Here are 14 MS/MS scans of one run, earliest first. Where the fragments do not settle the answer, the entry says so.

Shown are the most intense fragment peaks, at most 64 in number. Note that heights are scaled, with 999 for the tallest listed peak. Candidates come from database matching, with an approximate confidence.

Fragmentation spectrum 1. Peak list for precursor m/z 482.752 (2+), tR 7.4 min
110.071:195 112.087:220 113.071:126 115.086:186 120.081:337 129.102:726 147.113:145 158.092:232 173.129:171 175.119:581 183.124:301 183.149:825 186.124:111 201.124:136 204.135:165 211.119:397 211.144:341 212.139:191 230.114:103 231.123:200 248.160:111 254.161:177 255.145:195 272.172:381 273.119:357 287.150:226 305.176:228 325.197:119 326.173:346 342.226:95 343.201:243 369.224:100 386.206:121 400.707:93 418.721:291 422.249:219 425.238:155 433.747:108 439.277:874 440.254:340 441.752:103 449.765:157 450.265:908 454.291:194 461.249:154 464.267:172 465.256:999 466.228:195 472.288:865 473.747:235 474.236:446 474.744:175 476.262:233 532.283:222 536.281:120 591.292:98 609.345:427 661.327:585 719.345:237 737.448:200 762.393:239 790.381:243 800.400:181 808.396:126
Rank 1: FREASQAR
P(correct): 0.99
Close rivals: -
Formula: C40H65N15O13; Theoretical neutral mass: 963.4886 Da; Matched intensity: 25%; From protein: Multifunctional fusion protein (msrB, B2UQK3)
Peak assignments: 175.12 y1 | 461.25 y4 | 231.12 y4++ | 532.28 y5 | 661.33 y6 | 591.29 b5 | 719.35 b6 | 790.38 b7 | 158.09 y1-NH3 | 800.40 y7-NH3 | 400.71 y7-NH3++ | 287.15 b2-NH3 | 762.39 a7 | 473.75 prec-H2O++ | 474.24 prec-NH3++ | 112.09 Imm-R-NH3 | 120.08 Imm-F

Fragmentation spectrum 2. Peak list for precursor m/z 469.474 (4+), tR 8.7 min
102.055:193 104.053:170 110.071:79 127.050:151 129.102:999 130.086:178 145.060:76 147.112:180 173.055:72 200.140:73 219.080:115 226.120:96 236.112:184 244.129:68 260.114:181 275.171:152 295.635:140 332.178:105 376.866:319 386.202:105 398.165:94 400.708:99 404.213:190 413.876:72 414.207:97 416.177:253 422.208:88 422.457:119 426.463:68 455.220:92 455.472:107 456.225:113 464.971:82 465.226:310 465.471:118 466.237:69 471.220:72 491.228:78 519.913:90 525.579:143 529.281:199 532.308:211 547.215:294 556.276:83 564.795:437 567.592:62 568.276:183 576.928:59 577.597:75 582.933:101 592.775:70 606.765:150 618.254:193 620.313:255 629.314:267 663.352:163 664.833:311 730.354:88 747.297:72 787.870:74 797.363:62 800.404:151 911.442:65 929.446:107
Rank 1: GDKDMAEAKEHMKEGAK
P(correct): 0.99
Close rivals: -
Formula: C76H127N23O28S2; Theoretical neutral mass: 1873.8662 Da; Matched intensity: 81%; From protein: Late embryogenesis abundant protein (Amuc_0882, B2UQI0)
Peak assignments: 147.11 y1 | 275.17 y3 | 404.21 y4 | 532.31 y5 | 663.35 y6 | 332.18 y6++ | 800.40 y7 | 400.71 y7++ | 929.45 y8 | 465.23 y8++ | 529.28 y9++ | 564.80 y10++ | 376.87 y10+++ | 629.31 y11++ | 664.83 y12++ | 730.35 y13++ | 787.87 y14++ | 525.58 y14+++ | 568.28 y15+++ | 426.46 y15++++ | 455.22 y16++++ | 173.06 b2 | 416.18 b4 | 547.22 b5 | 618.25 b6 | 747.30 b7 | 606.77 b11++ | 491.23 b13+++ | 576.93 b16+++ | 129.10 y1-H2O | 130.09 y1-NH3 | 200.14 y2-H2O | 386.20 y4-H2O | 911.44 y8-H2O | 456.23 y8-H2O++ | 556.28 y10-NH3++ | 620.31 y11-H2O++ | 398.17 b4-H2O | 145.06 a2 | 464.97 prec-H2O++++ | 244.13 internal DK | 466.24 internal AKEH | 102.06 Imm-E | 104.05 Imm-M | 110.07 Imm-H | 455.47 y16++++ 13C

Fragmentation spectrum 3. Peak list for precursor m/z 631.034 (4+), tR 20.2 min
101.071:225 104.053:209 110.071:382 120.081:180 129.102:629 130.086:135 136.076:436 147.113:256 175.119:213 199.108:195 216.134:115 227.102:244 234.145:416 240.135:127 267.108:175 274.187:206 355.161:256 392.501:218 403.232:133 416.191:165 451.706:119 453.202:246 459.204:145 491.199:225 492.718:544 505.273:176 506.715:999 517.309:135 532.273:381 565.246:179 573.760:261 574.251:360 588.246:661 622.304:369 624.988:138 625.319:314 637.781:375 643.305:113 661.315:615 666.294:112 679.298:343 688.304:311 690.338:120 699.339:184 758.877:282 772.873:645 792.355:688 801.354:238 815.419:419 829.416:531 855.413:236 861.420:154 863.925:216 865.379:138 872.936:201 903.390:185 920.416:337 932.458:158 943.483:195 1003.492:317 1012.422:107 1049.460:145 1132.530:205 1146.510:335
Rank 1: HESHPETGHYVTPEQMEEEVR
P(correct): 0.99
Close rivals: -
Formula: C106H157N31O39S; Theoretical neutral mass: 2520.0976 Da; Matched intensity: 51%; From protein: beta-galactosidase (Amuc_0824, B2UQC2)
Peak assignments: 175.12 y1 | 274.19 y2 | 403.23 y3 | 532.27 y4 | 661.32 y5 | 792.36 y6 | 920.42 y7 | 1049.46 y8 | 1146.51 y9 | 573.76 y9++ | 267.11 b2 | 491.20 b4 | 1012.42 b9 | 506.72 b9++ | 392.50 b10+++ | 637.78 b11++ | 688.30 b12++ | 459.20 b12+++ | 801.35 b14++ | 865.38 b15++ | 643.31 y5-H2O | 903.39 y7-NH3 | 451.71 y7-H2O++ | 565.25 y9-NH3++ | 679.30 b12-H2O++ | 199.11 internal TP | 227.10 internal PE | 355.16 internal PEQ | 101.07 Imm-Q | 104.05 Imm-M | 110.07 Imm-H | 136.08 Imm-Y
Probably mixed in: GVPMHKALANEIKEAANNQGSSVR (4+, m/z 631.08): 505.27 y5 | 861.42 y8 | 932.46 y9 | 1003.49 y10 | 1132.53 y11

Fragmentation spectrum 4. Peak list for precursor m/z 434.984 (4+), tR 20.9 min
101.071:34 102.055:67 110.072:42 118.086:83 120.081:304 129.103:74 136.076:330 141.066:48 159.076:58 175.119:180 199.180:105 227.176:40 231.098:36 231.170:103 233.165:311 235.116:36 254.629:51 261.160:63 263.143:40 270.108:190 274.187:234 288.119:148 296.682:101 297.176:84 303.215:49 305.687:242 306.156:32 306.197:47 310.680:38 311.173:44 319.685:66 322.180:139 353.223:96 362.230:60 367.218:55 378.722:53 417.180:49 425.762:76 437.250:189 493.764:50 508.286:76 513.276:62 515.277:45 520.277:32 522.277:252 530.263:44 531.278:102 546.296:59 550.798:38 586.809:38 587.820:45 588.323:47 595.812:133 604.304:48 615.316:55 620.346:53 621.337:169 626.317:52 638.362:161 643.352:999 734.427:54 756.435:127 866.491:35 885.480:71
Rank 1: LLNKYPHYAEAYVR
P(correct): 0.99
Close rivals: -
Formula: C82H121N21O21; Theoretical neutral mass: 1735.9046 Da; Matched intensity: 21%; From protein: Uncharacterized protein (Amuc_2112, B2UPP3)
Peak assignments: 175.12 y1 | 274.19 y2 | 437.25 y3 | 508.29 y4 | 227.18 b2 | 866.49 b7 | 515.28 b8++ | 550.80 b9++ | 615.32 b10++ | 199.18 a2 | 102.06 Imm-E | 110.07 Imm-H | 136.08 Imm-Y
Probably mixed in: LFGTEIPNEKR (3+, m/z 435.24): 261.16 b2 | 303.22 y2 | 546.30 y4 | 643.35 y5 | 756.44 y6 | 885.48 y7

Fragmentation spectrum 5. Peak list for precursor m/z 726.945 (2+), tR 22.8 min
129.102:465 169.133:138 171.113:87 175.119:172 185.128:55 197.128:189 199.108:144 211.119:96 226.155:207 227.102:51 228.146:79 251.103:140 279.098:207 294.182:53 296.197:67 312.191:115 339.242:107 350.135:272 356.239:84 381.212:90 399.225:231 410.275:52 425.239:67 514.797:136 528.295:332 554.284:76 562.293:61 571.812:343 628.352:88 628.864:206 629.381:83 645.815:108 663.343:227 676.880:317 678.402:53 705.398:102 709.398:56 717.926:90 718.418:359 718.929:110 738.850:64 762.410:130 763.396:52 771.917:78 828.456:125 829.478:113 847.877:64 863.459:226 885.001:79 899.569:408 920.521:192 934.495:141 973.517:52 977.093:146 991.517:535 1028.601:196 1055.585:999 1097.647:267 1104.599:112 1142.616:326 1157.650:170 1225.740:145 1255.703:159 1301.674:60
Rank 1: ARKPIVVWNITR
P(correct): 0.90
Close rivals: -
Formula: C67H113N21O15; Theoretical neutral mass: 1451.8725 Da; Matched intensity: 8%; From protein: Pre-heme d1 synthase (Amuc_0791, B2UQ90)
Peak assignments: 175.12 y1 | 1097.65 y9 | 1225.74 y10 | 228.15 b2 | 356.24 b3 | 211.12 b2-NH3
Probably mixed in: DYALGATVTASQTR (2+, m/z 727.37): 279.10 b2 | 350.14 b3 | 562.29 y5 | 663.34 y6 | 762.41 y7 | 863.46 y8 | 934.50 y9 | 991.52 y10 | 1104.60 y11

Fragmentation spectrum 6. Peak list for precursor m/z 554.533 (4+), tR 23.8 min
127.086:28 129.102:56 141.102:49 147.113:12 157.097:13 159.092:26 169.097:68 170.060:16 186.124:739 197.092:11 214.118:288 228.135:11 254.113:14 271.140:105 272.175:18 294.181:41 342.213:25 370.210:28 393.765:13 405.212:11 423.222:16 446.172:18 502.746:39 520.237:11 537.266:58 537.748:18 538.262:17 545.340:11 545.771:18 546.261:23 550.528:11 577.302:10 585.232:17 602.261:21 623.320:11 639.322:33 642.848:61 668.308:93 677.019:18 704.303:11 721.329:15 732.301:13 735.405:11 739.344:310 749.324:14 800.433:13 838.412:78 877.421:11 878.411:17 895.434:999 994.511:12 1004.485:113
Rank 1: WLDAMEGKPGNDDLKKELR
P(correct): 0.90
Close rivals: -
Formula: C96H155N27O31S; Theoretical neutral mass: 2214.1103 Da; Matched intensity: 5%; From protein: PA14 domain-containing protein (Amuc_1246, B2URI6)
Peak assignments: 545.34 y4 | 393.77 y6++ | 642.85 y11++ | 735.41 y13++ | 577.30 y15+++ | 639.32 y17+++ | 677.02 y18+++ | 272.18 a2 | 159.09 Imm-W
Probably mixed in: NVGVAMNEFK (2+, m/z 554.78): 147.11 y1 | 214.12 b2 | 271.14 b3 | 294.18 y2 | 370.21 b4 | 423.22 y3 | 537.27 y4 | 668.31 y5 | 739.34 y6 | 838.41 y7 | 895.43 y8

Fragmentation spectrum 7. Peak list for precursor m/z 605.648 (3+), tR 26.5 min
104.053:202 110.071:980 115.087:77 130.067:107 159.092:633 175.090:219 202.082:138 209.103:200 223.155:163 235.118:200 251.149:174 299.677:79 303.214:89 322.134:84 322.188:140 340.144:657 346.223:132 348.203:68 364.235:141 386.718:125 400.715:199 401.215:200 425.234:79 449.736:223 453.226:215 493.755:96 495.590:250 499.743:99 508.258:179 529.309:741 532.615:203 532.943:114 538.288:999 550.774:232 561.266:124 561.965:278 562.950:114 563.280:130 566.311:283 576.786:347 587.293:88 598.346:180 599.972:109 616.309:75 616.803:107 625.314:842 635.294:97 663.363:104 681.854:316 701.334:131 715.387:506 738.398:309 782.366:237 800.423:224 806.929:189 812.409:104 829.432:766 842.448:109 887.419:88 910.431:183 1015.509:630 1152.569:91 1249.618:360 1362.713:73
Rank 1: MAHILPHWNWPERK
P(correct): 0.99
Close rivals: -
Formula: C85H123N25O18S; Theoretical neutral mass: 1813.9199 Da; Matched intensity: 82%; From protein: Glycoside hydrolase family 2 sugar binding (Amuc_0290, B2UMS6)
Peak assignments: 303.21 y2 | 529.31 y4 | 715.39 y5 | 829.43 y6 | 1015.51 y7 | 508.26 y7++ | 1152.57 y8 | 576.79 y8++ | 1249.62 y9 | 625.31 y9++ | 1362.71 y10 | 681.85 y10++ | 738.40 y11++ | 806.93 y12++ | 538.29 y12+++ | 842.45 y13++ | 561.97 y13+++ | 340.14 b3 | 453.23 b4 | 566.31 b5 | 663.36 b6 | 800.42 b7 | 400.72 b7++ | 493.76 b8++ | 550.77 b9++ | 812.41 y6-NH3 | 499.74 y7-NH3++ | 616.31 y9-H2O++ | 616.80 y9-NH3++ | 322.13 b3-H2O | 175.09 a2 | 425.23 a4 | 599.97 prec-NH3+++ | 209.10 internal AH | 223.16 internal HI-CO | 235.12 internal PH | 251.15 internal HI | 322.19 internal AHI | 348.20 internal LPH | 364.24 internal HIL | 104.05 Imm-M | 110.07 Imm-H | 159.09 Imm-W | 401.22 b7++ 13C

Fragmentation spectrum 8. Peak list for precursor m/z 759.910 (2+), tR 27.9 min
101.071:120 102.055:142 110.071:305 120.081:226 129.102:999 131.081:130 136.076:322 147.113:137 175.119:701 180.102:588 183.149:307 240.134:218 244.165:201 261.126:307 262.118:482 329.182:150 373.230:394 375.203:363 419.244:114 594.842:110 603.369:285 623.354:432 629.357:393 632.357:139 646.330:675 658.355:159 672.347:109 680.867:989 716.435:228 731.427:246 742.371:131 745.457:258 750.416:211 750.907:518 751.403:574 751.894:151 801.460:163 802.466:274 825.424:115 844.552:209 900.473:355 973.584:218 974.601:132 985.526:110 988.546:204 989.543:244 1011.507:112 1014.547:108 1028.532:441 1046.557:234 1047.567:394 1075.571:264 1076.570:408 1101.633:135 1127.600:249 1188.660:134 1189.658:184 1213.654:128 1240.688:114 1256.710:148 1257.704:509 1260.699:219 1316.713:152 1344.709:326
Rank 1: FNLVQGDRVIAMR
P(correct): 0.90
Close rivals: -
Formula: C66H111N21O18S; Theoretical neutral mass: 1517.8137 Da; Matched intensity: 35%
Peak assignments: 175.12 y1 | 745.46 y6 | 373.23 y6++ | 1257.70 y11 | 629.36 y11++ | 262.12 b2 | 375.20 b3 | 1213.65 b11 | 1344.71 b12 | 900.47 y8-NH3 | 1028.53 y9-NH3 | 1127.60 y10-NH3 | 1240.69 y11-NH3 | 1316.71 a12 | 750.91 prec-H2O++ | 751.40 prec-NH3++ | 101.07 Imm-Q | 120.08 Imm-F

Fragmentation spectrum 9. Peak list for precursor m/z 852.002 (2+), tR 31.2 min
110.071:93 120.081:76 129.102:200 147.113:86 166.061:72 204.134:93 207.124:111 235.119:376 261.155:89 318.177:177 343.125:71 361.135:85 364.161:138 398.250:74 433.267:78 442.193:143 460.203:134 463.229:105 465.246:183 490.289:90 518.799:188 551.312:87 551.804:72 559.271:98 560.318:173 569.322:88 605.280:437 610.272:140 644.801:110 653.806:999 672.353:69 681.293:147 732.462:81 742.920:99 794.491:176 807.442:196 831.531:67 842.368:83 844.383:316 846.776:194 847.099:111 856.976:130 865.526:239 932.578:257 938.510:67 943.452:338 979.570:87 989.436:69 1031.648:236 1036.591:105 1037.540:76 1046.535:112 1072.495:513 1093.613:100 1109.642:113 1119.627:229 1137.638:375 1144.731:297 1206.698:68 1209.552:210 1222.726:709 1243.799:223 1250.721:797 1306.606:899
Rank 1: SGDTVVLVTVVSATKVK
P(correct): 0.90
Close rivals: -
Formula: C75H135N19O25; Theoretical neutral mass: 1701.9877 Da; Matched intensity: 16%; From protein: Polyribonucleotide nucleotidyltransferase (pnp, B2UNA9)
Peak assignments: 147.11 y1 | 732.46 y7 | 831.53 y8 | 932.58 y9 | 1031.65 y10 | 1144.73 y11 | 1243.80 y12 | 361.14 b4 | 460.20 b5 | 559.27 b6 | 672.35 b7 | 129.10 y1-H2O | 343.13 b4-H2O | 442.19 b5-H2O
Probably mixed in: QLRPVSIANGTIPHEVYSEFGGGK (3+, m/z 852.78): 204.13 y2 | 261.16 y3 | 318.18 y4 | 398.25 b3 | 465.25 y5 | 794.49 b7 | 844.38 y8 | 865.53 b8 | 943.45 y9 | 979.57 b9 | 1036.59 b10 | 1072.50 y10 | 1137.64 b11 | 1209.55 y11 | 1250.72 b12 | 1306.61 y12

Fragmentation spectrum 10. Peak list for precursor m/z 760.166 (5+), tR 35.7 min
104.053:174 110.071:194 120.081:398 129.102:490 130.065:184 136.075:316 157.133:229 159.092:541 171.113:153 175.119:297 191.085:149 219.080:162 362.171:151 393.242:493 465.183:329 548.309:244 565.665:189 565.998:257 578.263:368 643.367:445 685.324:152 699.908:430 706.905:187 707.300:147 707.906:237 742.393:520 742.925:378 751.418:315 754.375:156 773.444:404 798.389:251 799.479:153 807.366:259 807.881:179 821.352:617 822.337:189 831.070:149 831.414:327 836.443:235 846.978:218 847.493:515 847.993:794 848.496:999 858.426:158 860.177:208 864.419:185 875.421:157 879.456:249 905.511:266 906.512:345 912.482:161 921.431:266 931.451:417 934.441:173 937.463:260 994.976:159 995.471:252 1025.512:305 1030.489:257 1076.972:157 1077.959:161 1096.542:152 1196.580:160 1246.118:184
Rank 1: TPYFGVDKEGGTGVNSSAPIRNSGVWDALNELGDHH
P(correct): 0.90
Close rivals: -
Formula: C165H246N48O56; Theoretical neutral mass: 3795.7877 Da; Matched intensity: 24%; From protein: DUF177 domain-containing protein (Amuc_0267, B2UMG1)
Peak assignments: 465.18 y4 | 578.26 y5 | 707.30 y6 | 821.35 y7 | 934.44 y8 | 362.17 b3 | 1196.58 b24++ | 1246.12 b25++ | 831.07 b25+++ | 931.45 b27+++ | 875.42 b18-H2O++ | 171.11 a2 | 110.07 Imm-H | 120.08 Imm-F | 136.08 Imm-Y | 159.09 Imm-W

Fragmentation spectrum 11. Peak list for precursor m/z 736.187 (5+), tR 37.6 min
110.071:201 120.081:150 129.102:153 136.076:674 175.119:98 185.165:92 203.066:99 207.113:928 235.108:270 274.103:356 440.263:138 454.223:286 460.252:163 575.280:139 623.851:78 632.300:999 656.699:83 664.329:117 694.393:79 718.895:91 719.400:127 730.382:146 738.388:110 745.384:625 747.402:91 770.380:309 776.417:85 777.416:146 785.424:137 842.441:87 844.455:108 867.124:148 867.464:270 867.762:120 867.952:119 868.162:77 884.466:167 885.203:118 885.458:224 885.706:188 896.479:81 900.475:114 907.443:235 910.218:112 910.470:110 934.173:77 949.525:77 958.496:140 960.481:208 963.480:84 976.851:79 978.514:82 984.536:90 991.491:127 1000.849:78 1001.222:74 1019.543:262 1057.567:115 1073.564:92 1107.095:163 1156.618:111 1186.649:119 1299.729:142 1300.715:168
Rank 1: AYSDALGAELAIVAKHRVNATHVEAMNVIGDVEGR
P(correct): 0.90
Close rivals: -
Formula: C158H258N48O51S; Theoretical neutral mass: 3675.8791 Da; Matched intensity: 45%; From protein: Ribose-phosphate pyrophosphokinase (prs, B2UL20)
Peak assignments: 175.12 y1 | 460.25 y4 | 575.28 y5 | 632.30 y6 | 745.38 y7 | 844.46 y8 | 958.50 y9 | 976.85 y27+++ | 1019.54 y29+++ | 235.11 b2 | 207.11 a2 | 203.07 internal SD | 274.10 internal SDA | 110.07 Imm-H | 136.08 Imm-Y

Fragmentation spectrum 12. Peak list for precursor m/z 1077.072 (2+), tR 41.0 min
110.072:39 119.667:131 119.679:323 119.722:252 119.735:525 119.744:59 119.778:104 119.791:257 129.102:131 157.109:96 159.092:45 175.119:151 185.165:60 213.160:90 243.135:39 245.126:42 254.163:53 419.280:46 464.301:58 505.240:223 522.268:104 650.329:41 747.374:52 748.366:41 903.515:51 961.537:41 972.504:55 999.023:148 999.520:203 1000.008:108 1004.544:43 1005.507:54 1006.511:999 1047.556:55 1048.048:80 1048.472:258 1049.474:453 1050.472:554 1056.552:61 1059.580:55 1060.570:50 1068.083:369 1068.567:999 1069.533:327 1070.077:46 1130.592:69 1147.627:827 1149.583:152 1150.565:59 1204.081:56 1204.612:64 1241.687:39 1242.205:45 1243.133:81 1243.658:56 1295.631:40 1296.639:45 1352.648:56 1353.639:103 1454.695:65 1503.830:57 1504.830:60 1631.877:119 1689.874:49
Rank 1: RPPIPGLVMADGWLQPYSR
P(correct): 0.90
Close rivals: -
Formula: C99H153N27O25S; Theoretical neutral mass: 2152.1252 Da; Matched intensity: 49%; From protein: 1,4-alpha-glucan branching enzyme (Amuc_1751, B2UML3)
Peak assignments: 175.12 y1 | 522.27 y4 | 650.33 y5 | 1006.51 y8 | 1689.87 y15 | 999.02 y18++ | 254.16 b2 | 464.30 b4 | 1147.63 b11 | 1503.83 b14 | 1631.88 b15 | 157.11 y1-H2O | 245.13 y2-NH3 | 505.24 y4-NH3 | 1130.59 b11-NH3 | 1068.08 prec-H2O++ | 1068.57 prec-NH3++ | 185.17 internal LV-CO | 213.16 internal LV | 159.09 Imm-W | 999.52 y18++ 13C | 1504.83 b14 13C

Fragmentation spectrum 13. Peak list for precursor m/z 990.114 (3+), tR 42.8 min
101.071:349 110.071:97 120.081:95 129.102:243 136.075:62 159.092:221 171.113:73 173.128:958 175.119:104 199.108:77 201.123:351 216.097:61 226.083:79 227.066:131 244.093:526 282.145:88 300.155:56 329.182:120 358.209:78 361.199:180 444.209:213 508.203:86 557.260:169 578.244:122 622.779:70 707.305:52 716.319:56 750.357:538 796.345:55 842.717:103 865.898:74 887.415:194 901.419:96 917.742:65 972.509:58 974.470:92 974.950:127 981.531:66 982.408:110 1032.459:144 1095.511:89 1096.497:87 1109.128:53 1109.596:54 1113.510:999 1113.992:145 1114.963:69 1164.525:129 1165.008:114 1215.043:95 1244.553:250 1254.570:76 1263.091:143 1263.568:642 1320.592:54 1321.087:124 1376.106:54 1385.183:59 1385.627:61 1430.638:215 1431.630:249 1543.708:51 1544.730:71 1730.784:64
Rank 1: TVQDPTTYDFAGEIWMPEHPYEWR
P(correct): 0.90
Close rivals: -
Formula: C137H186N32O41S; Theoretical neutral mass: 2967.3174 Da; Matched intensity: 64%; From protein: 1,4-alpha-glucan branching enzyme (Amuc_1751, B2UML3)
Peak assignments: 175.12 y1 | 361.20 y2 | 750.36 y5 | 887.42 y6 | 1113.51 y8 | 557.26 y8++ | 1244.55 y9 | 622.78 y9++ | 1430.64 y10 | 1543.71 y11 | 201.12 b2 | 329.18 b3 | 444.21 b4 | 1095.51 y8-H2O | 707.31 y10-NH3++ | 1376.11 y22-NH3++ | 173.13 a2 | 171.11 internal PT-CO | 199.11 internal PT | 216.10 internal QD-CO | 244.09 internal QD | 282.15 internal PTT-H2O | 300.16 internal PTT | 578.24 internal PTTYD | 101.07 Imm-Q | 110.07 Imm-H | 120.08 Imm-F | 136.08 Imm-Y | 159.09 Imm-W | 1431.63 y10 13C

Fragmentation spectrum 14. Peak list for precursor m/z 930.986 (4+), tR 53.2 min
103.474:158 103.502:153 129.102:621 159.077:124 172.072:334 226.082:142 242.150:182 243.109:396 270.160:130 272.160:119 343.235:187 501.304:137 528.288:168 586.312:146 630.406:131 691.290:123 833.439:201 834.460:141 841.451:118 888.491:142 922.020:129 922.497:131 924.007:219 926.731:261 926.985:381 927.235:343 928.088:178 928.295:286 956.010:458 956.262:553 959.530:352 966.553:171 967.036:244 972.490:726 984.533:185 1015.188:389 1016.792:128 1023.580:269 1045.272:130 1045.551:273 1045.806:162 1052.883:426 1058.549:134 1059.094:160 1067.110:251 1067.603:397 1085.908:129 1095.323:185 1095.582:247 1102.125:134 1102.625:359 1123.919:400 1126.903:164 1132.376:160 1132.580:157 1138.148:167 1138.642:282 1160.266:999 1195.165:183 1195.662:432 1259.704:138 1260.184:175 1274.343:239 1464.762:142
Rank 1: LGVRESLEDQTMNMAKAAAALIEANIRHASGEPVK
P(correct): 0.60
Close rivals: -
Peak assignments: 343.24 y3 | 888.49 y17++ | 924.01 y18++ | 959.53 y19++ | 1023.58 y20++ | 1059.09 y21++ | 1126.90 b32+++ | 129.10 y1-H2O | 926.73 prec-NH3++++ | 926.99 prec-NH3++++ 13C | 927.24 prec-NH3++++ 13C2

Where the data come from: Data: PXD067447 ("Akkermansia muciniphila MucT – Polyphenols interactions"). The material is from Akkermansia muciniphila ATCC BAA-835. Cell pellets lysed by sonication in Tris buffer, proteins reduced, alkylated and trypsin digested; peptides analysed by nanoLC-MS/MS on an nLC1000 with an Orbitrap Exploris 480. Proteins were subjected to digestion with trypsin. Instrument and fragmentation method: Orbitrap Exploris 480, HCD.